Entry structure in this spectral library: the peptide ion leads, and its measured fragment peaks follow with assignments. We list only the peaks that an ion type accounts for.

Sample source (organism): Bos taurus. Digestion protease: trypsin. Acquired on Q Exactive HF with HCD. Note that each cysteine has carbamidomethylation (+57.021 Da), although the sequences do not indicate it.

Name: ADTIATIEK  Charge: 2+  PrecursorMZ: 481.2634
<peaks>
147.113 362 y1
159.076 309 a2
187.071 320 b2
258.145 97 y2-H2O
270.110 73 b3-H2O
276.157 105 y2
288.118 129 b3
436.741 91 y8-H2O²⁺
472.250 125 precursor-H2O²⁺
490.287 169 y4
561.329 1000 y5
674.410 218 y6
775.453 176 y7
872.484 91 y8-H2O
</peaks>
How sure: confident

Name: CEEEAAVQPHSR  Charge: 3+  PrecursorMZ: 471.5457
<peaks>
175.119 93 y1
201.089 96 EA internal
248.635 135 y4²⁺
262.086 151 a2
262.152 122 y2
290.081 141 b2
304.153 142 y5-NH3²⁺
419.128 109 b3
496.264 1000 y4
553.271 106 y10-H2O²⁺
624.323 201 y5
</peaks>
How sure: confident

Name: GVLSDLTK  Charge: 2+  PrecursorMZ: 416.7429
<peaks>
147.112 456 y1
157.097 253 b2
248.160 121 y2
361.246 148 y3
476.272 97 y4
563.301 555 y5
676.388 1000 y6
686.372 151 b7
</peaks>
How sure: confident